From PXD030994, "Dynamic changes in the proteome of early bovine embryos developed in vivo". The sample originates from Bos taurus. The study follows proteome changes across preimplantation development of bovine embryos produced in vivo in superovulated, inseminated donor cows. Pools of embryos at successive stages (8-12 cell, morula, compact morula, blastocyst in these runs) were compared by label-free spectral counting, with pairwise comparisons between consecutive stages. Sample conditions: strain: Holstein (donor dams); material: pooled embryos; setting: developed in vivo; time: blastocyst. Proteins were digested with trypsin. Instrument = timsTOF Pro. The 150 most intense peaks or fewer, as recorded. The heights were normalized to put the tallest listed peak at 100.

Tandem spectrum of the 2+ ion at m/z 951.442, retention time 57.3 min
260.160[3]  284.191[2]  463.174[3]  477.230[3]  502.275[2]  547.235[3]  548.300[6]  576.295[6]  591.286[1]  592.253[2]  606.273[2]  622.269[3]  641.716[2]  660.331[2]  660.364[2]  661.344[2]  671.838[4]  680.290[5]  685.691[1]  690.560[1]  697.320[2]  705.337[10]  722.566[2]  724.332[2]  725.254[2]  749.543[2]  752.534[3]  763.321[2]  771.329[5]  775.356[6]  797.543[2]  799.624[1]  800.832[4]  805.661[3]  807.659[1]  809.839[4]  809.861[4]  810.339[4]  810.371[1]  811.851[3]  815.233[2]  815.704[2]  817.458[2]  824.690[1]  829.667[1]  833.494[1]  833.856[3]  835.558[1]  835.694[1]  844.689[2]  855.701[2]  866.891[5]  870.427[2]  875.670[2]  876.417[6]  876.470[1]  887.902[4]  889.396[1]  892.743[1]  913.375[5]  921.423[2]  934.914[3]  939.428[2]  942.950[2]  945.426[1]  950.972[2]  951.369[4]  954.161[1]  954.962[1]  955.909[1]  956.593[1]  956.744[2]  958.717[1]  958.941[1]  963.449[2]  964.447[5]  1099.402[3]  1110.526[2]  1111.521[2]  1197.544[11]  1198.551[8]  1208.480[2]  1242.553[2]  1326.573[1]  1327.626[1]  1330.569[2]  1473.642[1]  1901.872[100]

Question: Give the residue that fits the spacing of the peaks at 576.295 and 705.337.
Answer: The match is glutamate (E): gap 129.042, residue mass 129.043.

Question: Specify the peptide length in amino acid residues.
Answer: 17 residues.

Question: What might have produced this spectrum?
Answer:
1. VAIEYESFSTDSAFHAK, 99%

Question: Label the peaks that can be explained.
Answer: y4 (502.275), y6 (660.331), y7 (775.356), y8 (876.417), y9 (963.449), y10 (1110.526), y11 (1197.544), y12 (1326.573), y14++ (809.861), b3 (284.191), b5 (576.295), b6 (705.337), b8 (939.428), b11 (1242.553), y9-H2O (945.426), y14-H2O++ (800.832), b8-H2O (921.423), b15-H2O++ (833.856), p-NH3++ (942.950), p (1901.872), y10 isotope (1111.521), y11 isotope (1198.551)